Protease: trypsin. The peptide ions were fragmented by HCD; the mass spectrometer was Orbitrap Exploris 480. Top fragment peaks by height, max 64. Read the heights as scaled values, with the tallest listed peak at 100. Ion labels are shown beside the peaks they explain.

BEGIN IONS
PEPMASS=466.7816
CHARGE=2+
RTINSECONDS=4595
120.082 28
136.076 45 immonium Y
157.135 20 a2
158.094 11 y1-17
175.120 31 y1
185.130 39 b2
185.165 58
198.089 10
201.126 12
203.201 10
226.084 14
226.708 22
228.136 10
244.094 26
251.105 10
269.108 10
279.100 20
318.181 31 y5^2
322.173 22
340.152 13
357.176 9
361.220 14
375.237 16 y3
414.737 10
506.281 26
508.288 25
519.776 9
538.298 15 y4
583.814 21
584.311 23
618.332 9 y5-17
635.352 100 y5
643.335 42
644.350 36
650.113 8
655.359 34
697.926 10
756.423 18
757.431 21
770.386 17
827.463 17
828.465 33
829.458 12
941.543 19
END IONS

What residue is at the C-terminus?
R (arginine).

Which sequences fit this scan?
LALPYSLR
Confidence: secure, 98%
Alternative assignments: nothing close
Probably mixed in: YDFFVSR/2 at m/z 467.23, with 279.10 b2; 361.22 y3; 508.29 y4; 655.36 y5; 770.39 y6